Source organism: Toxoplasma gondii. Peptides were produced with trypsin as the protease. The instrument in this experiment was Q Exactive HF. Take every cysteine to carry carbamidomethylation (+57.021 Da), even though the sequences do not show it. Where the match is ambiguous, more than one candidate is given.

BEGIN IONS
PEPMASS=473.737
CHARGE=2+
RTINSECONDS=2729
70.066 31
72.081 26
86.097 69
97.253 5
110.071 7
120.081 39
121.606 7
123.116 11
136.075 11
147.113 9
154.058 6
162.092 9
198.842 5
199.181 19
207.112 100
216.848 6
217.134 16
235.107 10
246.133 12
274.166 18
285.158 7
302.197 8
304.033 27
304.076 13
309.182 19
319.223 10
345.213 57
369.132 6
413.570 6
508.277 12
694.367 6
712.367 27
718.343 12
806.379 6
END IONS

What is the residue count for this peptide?
8 residues long.

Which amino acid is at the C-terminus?
Lysine, written K.

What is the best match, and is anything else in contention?
1) SFGFYPTK | 98%

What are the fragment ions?
70.066 -> Imm-P | 120.081 -> Imm-F | 136.075 -> Imm-Y | 147.113 -> y1 | 207.112 -> a2 | 235.107 -> b2 | 246.133 -> y4-NH3^2 | 345.213 -> y3 | 508.277 -> y4 | 712.367 -> y6

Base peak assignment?
m/z 207.112: a2, the first 2 residues (SF), charge 1+, minus CO.

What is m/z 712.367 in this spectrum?
Peak m/z 712.367 -> y6: the last 6 residues (GFYPTK), charge 1+.

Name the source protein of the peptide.
P-type sodium-transporting ATPase4 (TGME49_278660, S8EPT0), residues 545 to 552.